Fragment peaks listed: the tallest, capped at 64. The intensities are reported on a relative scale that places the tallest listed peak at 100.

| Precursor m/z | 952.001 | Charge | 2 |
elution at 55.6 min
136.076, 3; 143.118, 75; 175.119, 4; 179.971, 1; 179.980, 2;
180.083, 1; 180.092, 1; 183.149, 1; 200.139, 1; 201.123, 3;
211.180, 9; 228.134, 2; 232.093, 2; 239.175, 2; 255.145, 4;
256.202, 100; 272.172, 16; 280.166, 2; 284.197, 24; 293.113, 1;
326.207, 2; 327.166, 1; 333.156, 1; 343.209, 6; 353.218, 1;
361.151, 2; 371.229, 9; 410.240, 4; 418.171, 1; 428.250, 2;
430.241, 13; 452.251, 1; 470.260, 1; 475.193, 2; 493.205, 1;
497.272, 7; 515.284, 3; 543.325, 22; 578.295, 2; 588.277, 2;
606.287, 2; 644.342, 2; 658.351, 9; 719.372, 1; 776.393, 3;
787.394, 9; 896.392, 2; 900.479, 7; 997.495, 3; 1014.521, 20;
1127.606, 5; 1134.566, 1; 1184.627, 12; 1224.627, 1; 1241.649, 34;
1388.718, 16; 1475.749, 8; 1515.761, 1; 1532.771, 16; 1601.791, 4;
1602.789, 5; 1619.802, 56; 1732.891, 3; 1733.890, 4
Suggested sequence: (+57.02)-LISGSFGGINLEDISAPR - 0.60; alternatively (+57.02)-LLSGSFGGINLEDISAPR - 0.15
Neutral mass: 1901.987 Da
Fragment assignments, taking the likeliest candidate: 143.12 a1, 175.12 y1, 200.14 int IN-CO, 201.12 int IS, 228.13 int IN, 232.09 int SGS, 255.15 y2-NH3, 256.20 a2, 272.17 y2, 284.20 b2, 343.21 y3, 353.22 b3-H2O, 371.23 b3, 410.24 b4-H2O, 428.25 b4, 430.24 y4, 470.26 int INLE, 497.27 b5-H2O, 515.28 b5, 543.33 y5, 644.34 b6-H2O, 658.35 y6, 719.37 b7, 776.39 b8, 787.39 y7, 900.48 y8, 997.50 y9-NH3, 1014.52 y9, 1127.61 y10, 1184.63 y11, 1224.63 y12-NH3, 1241.65 y12, 1388.72 y13, 1475.75 y14, 1532.77 y15, 1601.79 y16-H2O, 1602.79 y16-NH3, 1619.80 y16, 1732.89 y17, 1733.89 y17 isotope

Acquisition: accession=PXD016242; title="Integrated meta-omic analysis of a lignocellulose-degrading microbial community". Recorded for this sample: organism: SEM1b microbial consortium (Ruminiclostridium thermocellum, Coprothermobacter proteolyticus, Methanothermobacter thermautotrophicus and others); material: cells from culture; medium: spruce cellulose medium; time: 23 h. Digestion enzyme: trypsin. Recorded with HCD fragmentation (instrument: Q Exactive).